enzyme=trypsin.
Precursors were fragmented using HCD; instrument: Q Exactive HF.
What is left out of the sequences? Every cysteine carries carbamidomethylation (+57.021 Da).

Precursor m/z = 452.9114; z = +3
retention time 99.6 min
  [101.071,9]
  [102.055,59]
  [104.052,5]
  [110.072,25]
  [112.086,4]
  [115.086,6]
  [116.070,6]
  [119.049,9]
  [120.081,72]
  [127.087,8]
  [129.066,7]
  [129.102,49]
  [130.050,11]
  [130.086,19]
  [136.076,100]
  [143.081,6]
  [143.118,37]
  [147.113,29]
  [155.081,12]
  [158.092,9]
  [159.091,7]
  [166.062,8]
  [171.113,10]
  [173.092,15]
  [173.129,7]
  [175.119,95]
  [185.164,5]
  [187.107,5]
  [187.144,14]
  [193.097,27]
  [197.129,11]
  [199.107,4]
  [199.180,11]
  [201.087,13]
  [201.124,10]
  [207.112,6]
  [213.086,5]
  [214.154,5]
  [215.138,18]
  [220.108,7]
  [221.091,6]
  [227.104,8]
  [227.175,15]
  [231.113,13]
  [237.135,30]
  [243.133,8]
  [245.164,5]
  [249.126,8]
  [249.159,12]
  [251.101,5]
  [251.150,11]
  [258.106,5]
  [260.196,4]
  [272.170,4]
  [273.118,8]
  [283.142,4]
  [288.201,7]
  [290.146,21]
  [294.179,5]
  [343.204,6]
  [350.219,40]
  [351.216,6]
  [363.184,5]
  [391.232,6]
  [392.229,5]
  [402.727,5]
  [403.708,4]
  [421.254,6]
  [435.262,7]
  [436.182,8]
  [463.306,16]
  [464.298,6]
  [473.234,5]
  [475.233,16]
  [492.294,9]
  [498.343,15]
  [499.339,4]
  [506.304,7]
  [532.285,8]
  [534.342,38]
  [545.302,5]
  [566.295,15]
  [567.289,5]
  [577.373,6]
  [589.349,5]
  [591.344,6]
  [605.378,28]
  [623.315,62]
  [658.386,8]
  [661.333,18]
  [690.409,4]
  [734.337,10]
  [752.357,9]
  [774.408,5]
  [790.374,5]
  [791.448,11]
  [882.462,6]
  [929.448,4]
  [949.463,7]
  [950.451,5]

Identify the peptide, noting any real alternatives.
VHLLAAEGLYDR
Probability correct: 0.90
Also possible: none in contention

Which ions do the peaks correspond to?
102.055: immonium E, 110.072: immonium H, 112.086: immonium R-NH3, 136.076: immonium Y, 158.092: y(1)-NH3, 175.119: y(1), 237.135: b(2), 273.118: y(2)-NH3, 290.146: y(2), 350.219: b(3), 436.182: y(3)-NH3, 463.306: b(4), 534.342: b(5), 566.295: y(4), 605.378: b(6), 623.315: y(5), 752.357: y(6), 791.448: b(8)

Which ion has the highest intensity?
The peak at m/z 136.076 is immonium Y: the immonium ion of tyrosine.

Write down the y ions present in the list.
y1, y2, y4, y5 and y6.

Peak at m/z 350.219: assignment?
m/z 350.219 corresponds to b(3), i.e. the first 3 residues (VHL), charge 1+.